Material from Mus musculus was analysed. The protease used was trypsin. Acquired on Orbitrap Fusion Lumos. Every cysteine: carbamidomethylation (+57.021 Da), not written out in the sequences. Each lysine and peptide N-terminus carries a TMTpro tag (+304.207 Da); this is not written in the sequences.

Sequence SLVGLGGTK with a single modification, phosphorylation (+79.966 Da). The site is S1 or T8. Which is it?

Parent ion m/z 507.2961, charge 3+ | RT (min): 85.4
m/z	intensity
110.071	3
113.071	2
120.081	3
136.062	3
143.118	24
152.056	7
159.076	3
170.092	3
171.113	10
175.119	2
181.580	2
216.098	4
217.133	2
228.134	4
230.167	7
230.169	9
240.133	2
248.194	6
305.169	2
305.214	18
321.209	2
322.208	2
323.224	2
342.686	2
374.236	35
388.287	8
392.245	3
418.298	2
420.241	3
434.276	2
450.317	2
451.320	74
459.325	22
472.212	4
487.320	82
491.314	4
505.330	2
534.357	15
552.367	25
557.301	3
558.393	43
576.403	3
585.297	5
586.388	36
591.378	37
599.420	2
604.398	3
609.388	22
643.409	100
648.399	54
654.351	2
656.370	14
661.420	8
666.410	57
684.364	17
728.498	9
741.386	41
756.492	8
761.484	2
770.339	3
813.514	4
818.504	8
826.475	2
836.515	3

Answer: S1 (S(ph)LVGLGGTK). The signal assigned to y2 at 552.367, y4 at 666.410 and b4 at 741.386 is compatible with S1 and not with T8.

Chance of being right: 99%
Ions assigned: internal GL-CO = 143.118, internal GT = 159.076, internal GL = 171.113, internal GGT = 216.098, internal GLG = 228.134, tag ion = 305.214, y1 = 451.320, b1 = 472.212, b2-H3PO4 = 487.320, y2-H2O = 534.357, y2 = 552.367, a2 = 557.301, b2 = 585.297, b3-H3PO4 = 586.388, y3-H2O = 591.378, y3 = 609.388, b4-H3PO4 = 643.409, y4-H2O = 648.399, a3 = 656.370, y4 = 666.410, b3 = 684.364, b4 = 741.386, b5-H3PO4 = 756.492, y5-H2O = 761.484, b6-H3PO4 = 813.514, y6-H2O = 818.504, y6 = 836.515